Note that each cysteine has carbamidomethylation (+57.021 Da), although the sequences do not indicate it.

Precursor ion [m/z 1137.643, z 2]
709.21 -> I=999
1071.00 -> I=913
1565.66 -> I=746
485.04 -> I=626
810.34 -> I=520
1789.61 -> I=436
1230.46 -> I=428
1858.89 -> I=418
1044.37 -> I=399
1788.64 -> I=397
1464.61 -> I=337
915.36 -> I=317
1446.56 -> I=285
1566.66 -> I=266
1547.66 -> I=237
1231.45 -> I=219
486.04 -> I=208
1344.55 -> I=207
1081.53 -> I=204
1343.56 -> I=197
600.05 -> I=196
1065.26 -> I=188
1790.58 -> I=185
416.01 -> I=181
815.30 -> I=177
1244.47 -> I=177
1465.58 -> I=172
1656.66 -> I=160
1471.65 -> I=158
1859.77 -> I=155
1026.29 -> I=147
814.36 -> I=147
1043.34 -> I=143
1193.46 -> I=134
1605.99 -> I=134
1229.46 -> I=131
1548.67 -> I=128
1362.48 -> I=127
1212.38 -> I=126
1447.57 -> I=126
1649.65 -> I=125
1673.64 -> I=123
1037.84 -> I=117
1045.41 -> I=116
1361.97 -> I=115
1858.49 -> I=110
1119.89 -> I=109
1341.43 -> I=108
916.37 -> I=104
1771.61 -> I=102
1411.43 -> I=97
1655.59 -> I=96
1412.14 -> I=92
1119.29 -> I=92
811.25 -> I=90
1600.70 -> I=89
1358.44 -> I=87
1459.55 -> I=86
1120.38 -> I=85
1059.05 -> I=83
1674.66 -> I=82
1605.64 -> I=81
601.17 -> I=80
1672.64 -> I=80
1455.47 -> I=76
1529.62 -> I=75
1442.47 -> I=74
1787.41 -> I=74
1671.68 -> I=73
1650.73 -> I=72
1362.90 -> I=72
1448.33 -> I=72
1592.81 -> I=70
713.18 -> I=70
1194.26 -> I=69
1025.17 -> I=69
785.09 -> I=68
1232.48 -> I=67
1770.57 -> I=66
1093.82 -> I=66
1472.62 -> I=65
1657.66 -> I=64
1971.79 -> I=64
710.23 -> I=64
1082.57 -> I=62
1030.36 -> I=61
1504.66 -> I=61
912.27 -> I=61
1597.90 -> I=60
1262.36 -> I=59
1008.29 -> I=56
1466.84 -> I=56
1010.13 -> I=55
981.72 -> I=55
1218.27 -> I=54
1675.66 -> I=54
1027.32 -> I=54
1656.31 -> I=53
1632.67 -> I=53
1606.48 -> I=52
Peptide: VLVSLIGQGYYGTITPPVIQR
Probability correct: 99%
Alternatives: nothing close
Elemental formula: C106H172N26O29; Matched intensity: 33%; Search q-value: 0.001
Annotation: 709.21 y6; 1565.66 b15; 810.34 y7 or b8; 1858.89 b18; 1464.61 y13; 1446.56 b14-H2O or y13-H2O; 1566.66 b15 iso1; 1547.66 b15-H2O; 1081.53 y10; 416.01 y3; 1244.47 y11; 1465.58 y13 iso1; 1859.77 b18 iso1; 1193.46 b11; 1649.65 y15; 1650.73 y15 iso1; 1592.81 y14; 710.23 y6 iso1; 1082.57 y10 iso1; 1030.36 b10; 1632.67 y15-NH3

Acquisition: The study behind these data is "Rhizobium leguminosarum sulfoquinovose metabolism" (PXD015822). The sample was obtained from Rhizobium cf. leguminosarum. Sample conditions: material: whole cell lysate; treatment: sulfoquinovose. The enzyme used for digestion was trypsin. Spectra were recorded on LTQ Orbitrap Elite using CID fragmentation. Expect fragment mass errors of up to 0.5 m/z.